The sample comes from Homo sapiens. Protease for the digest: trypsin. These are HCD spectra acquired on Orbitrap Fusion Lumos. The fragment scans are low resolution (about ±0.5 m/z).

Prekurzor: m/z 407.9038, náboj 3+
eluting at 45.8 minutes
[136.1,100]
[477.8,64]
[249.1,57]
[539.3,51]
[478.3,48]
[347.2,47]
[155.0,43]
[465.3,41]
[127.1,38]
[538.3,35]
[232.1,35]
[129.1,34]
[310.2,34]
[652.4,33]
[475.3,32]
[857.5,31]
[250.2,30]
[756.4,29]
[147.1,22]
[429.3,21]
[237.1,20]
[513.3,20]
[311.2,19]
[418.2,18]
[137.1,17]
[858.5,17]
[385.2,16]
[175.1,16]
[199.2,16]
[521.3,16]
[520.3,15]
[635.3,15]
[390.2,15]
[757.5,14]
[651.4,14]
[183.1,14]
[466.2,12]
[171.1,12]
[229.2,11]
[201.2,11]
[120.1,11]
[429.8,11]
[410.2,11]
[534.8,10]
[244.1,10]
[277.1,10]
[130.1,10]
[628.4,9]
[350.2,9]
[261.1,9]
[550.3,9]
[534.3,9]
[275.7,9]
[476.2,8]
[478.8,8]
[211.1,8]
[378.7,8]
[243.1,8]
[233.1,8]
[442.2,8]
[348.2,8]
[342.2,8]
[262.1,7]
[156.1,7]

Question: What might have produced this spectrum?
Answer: GPLPTGADKPLR - 0.99

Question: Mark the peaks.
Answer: 127.1 = a2; 155.0 = b2; 175.1 = y1; 347.2 = b4-18; 350.2 = y6(2+); 378.7 = y7(2+); 385.2 = y3; 410.2 = b9-18(2+); 429.3 = y8(2+); 477.8 = y9(2+); 513.3 = y4; 534.8 = y10(2+); 628.4 = y5; 756.4 = y7; 757.5 = y7 13C; 857.5 = y8; 858.5 = y8 13C

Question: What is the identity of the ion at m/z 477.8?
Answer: The peak at m/z 477.8 comes from y9(2+), that is, the last 9 residues (PTGADKPLR), charge 2+.

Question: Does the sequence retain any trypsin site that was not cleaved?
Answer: None present.

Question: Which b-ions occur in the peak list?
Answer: b2.

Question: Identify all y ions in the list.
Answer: y1, y3, y4, y5, y6, y7, y8, y9 and y10.